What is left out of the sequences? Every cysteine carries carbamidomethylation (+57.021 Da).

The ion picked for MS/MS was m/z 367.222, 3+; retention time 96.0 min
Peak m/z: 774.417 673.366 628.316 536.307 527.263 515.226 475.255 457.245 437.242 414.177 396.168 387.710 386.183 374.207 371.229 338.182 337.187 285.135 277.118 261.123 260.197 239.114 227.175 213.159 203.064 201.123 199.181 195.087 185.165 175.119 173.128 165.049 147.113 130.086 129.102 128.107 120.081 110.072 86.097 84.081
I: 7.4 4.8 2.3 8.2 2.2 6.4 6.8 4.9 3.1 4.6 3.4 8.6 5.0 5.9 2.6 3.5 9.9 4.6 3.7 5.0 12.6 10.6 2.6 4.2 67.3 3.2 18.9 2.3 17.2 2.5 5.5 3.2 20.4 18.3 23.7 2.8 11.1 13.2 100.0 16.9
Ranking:
* LLVTHFELK, 0.99
PTMs: none
Elemental formula: C53H86N12O13
Monoisotopic mass: 1098.6437 Da
Explained intensity: 78%
Organism: Caenorhabditis elegans
Neutral mass: 1098.644 Da
Peptide ends: one end was not made by the enzyme
Annotation: {"86.097": "immonium L/I", "129.102": "y1-H2O", "147.113": "y1", "199.181": "a2", "130.086": "y1-NH3", "185.165": "internal-LV-CO", "84.081": "immonium K-NH3", "110.072": "immonium H", "260.197": "y2", "120.081": "immonium F", "239.114": "internal-TH", "337.187": "y5^2+", "387.710": "y6^2+", "536.307": "y4", "774.417": "y6", "515.226": "internal-THFE", "173.128": "internal-VT-CO", "386.183": "internal-THF", "673.366": "y5", "285.135": "internal-HF", "414.177": "internal-HFE", "213.159": "internal-LV", "277.118": "internal-FE", "338.182": "internal-VTH", "396.168": "internal-HFE-H2O", "201.123": "internal-VT", "437.242": "y7^2+", "227.175": "b2", "371.229": "y3-H2O", "527.263": "internal-HFEL"}

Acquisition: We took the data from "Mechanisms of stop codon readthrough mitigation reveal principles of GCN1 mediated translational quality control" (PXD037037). The study covers Caenorhabditis elegans and Homo sapiens. Digestion protease: trypsin. Acquired on Q Exactive HF with HCD.